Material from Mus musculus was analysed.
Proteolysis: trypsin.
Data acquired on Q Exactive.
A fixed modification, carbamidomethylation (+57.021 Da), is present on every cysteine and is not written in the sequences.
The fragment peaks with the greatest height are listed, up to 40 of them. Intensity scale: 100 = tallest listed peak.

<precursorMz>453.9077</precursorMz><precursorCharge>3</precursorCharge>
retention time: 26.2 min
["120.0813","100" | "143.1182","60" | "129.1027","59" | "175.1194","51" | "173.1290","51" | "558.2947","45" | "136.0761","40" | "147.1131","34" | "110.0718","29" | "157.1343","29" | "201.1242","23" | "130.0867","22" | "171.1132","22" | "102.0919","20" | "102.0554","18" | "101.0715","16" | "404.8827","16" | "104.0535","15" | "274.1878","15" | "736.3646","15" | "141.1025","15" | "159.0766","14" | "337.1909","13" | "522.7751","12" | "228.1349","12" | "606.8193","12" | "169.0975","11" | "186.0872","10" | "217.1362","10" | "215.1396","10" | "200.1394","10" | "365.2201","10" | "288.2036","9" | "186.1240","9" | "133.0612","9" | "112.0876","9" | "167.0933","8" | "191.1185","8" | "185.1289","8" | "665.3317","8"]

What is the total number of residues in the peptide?
The peptide is 11 residues long.

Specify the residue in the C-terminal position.
R (arginine).

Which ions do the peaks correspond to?
175.12 y1 +R, 337.19 y5^2, 522.78 y8^2 +ELE, 606.82 y10^2 +PA, 404.88 y10^3, 558.29 b5, 217.14 a2, 102.06 imm E, 112.09 imm R-NH3, 120.08 imm F

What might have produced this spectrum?
FPAELENRIDR
Reliability: 99%